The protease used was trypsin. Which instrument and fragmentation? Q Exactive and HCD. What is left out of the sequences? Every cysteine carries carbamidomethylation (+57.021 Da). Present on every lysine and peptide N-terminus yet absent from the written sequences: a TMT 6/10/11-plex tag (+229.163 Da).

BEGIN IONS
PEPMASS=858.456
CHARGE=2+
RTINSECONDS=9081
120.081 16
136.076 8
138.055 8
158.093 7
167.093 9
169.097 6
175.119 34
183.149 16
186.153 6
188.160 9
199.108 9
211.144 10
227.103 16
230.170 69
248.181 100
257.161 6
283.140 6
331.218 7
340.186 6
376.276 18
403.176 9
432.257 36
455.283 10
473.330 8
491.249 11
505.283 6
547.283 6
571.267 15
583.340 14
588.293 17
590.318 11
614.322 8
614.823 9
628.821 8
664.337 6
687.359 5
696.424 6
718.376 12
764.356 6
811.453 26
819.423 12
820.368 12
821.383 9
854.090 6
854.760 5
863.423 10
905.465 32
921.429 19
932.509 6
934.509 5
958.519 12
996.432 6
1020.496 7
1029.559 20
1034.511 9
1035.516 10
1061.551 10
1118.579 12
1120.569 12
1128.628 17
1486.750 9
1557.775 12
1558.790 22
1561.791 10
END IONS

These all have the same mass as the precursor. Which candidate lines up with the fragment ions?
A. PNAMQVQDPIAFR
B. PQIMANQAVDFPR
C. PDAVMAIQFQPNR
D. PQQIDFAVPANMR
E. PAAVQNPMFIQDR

Which one? D, PQQIDFAVPANMR.

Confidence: secure
Assigned peaks: y1 (175.12); y5 (588.29); y6 (687.36); y8 (905.47); y9 (1020.50); b2 (455.28); b3 (583.34); b4 (696.42); b5 (811.45); b6 (958.52); b7 (1029.56); b8 (1128.63); y1-NH3 (158.09); y3-NH3 (403.18); y5-NH3 (571.27); internal PAN (283.14); imm. F (120.08); intact tag (230.17)